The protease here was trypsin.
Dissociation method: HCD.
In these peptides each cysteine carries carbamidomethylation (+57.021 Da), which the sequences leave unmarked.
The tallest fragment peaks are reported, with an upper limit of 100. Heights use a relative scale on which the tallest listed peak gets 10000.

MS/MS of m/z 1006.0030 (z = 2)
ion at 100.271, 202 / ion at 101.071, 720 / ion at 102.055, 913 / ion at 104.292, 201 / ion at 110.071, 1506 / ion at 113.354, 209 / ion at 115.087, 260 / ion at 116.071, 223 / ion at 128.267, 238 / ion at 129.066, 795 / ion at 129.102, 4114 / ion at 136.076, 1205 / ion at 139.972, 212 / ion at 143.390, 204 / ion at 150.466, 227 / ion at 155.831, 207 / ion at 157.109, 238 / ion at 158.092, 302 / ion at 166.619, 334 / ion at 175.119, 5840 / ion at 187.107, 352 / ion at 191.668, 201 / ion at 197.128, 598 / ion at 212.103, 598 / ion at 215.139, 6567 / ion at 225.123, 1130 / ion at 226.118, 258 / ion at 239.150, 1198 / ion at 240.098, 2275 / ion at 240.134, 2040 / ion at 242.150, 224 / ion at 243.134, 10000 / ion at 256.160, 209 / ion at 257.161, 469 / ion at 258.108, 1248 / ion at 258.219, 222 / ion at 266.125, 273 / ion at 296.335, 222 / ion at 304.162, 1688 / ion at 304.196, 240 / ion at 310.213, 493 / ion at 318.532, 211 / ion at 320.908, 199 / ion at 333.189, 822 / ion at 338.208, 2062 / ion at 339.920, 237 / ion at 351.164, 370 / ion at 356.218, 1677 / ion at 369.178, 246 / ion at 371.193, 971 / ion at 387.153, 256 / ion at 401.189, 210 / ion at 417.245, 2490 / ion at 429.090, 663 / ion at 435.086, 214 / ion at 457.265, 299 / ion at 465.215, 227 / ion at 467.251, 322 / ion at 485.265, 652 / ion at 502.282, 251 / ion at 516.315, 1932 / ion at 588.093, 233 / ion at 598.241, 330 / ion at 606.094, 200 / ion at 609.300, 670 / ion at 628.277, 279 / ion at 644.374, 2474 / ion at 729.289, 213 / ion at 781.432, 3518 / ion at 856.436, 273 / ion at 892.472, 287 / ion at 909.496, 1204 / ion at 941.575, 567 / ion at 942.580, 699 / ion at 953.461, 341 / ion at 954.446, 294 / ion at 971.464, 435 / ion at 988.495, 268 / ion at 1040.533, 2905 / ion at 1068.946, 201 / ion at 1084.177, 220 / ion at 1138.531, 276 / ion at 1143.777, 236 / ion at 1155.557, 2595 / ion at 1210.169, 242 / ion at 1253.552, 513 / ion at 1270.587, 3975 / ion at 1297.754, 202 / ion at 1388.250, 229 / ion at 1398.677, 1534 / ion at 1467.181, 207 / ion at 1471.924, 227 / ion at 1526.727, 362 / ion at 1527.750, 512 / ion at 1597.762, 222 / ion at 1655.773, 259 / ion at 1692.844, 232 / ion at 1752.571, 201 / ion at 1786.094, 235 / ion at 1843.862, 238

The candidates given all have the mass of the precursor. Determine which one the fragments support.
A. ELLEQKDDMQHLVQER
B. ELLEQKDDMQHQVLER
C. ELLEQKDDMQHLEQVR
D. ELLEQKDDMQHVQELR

B, i.e. ELLEQKDDMQHQVLER.

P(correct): 0.99
Peak annotations: {"imm(Q)": 101.071, "a1+": 102.055, "imm(H)": 110.071, "y1-H2O+": 157.109, "y1-NH3+": 158.092, "y1+": 175.119, "a2+": 215.139, "b2-H2O+": 225.123, "int. EQ-H2O": 240.098, "b2+": 243.134, "int. QK": 257.161, "int. EQ": 258.108, "int. QH": 266.125, "y2+": 304.162, "b3-H2O+": 338.208, "b3+": 356.218, "int. LEQ": 371.193, "y3+": 417.245, "a4+": 457.265, "b4-H2O+": 467.251, "b4+": 485.265, "y4+": 516.315, "y5+": 644.374, "y6+": 781.432, "b7+": 856.436, "y7-NH3+": 892.472, "y7+": 909.496, "b8-H2O+": 953.461, "b8-NH3+": 954.446, "b8+": 971.464, "y8+": 1040.533, "y9-NH3+": 1138.531, "y9+": 1155.557, "y10-NH3+": 1253.552, "y10+": 1270.587, "y11+": 1398.677, "y12+": 1526.727, "y13+": 1655.773}